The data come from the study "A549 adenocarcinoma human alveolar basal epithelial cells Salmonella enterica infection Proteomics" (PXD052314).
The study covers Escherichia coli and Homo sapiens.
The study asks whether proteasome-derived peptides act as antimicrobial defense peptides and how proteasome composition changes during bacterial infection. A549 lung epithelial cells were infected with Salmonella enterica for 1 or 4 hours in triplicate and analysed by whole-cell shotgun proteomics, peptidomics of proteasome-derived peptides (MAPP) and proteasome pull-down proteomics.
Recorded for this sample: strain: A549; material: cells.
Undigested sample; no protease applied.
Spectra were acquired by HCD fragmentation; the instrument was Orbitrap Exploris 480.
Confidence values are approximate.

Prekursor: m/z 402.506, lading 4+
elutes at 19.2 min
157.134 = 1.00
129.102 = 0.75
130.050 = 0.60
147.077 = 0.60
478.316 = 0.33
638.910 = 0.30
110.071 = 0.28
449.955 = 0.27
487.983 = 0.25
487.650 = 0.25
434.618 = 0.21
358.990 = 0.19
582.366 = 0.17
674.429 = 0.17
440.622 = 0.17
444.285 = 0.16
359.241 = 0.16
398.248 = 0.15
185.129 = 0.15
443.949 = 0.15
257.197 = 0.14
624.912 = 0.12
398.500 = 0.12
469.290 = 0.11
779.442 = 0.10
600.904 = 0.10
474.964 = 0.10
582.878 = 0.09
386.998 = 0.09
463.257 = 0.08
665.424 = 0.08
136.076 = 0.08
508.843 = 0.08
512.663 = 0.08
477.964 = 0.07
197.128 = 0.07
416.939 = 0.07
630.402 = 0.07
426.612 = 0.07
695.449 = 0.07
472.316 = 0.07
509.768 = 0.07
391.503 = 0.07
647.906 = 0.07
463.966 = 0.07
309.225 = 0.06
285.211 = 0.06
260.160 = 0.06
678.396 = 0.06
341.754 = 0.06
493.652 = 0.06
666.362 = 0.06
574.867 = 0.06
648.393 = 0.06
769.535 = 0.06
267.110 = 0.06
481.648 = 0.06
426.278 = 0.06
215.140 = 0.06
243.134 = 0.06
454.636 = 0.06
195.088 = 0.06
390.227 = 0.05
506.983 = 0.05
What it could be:
#1 AIKKKLTGIKHELQ, 99%
Modifications: none | Chemical formula: C73H131N21O19 | Theoretical neutral mass: 1605.9930 Da | Share of listed intensity explained: 51% | Bond coverage: 6 of 13 | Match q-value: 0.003
Annotated peaks: 110.071 is Imm-H; 130.050 is y1-17; 147.077 is y1; 157.134 is a2; 185.129 is b2; 197.128 is LT-18 internal; 215.140 is LT internal; 243.134 is y2-17; 257.197 is KK internal; 260.160 is y2; 267.110 is HE internal; 285.211 is b5^2+; 341.754 is b6^2+; 398.248 is prec-17^4+; 398.500 is prec-17^4+ isotope; 449.955 is b12^3+; 463.257 is y8^2+; 474.964 is y12^3+; 487.650 is b13^3+; 487.983 is b13^3+ isotope; 512.663 is y13^3+; 600.904 is b11-18^2+; 665.424 is b12-18^2+; 674.429 is b12^2+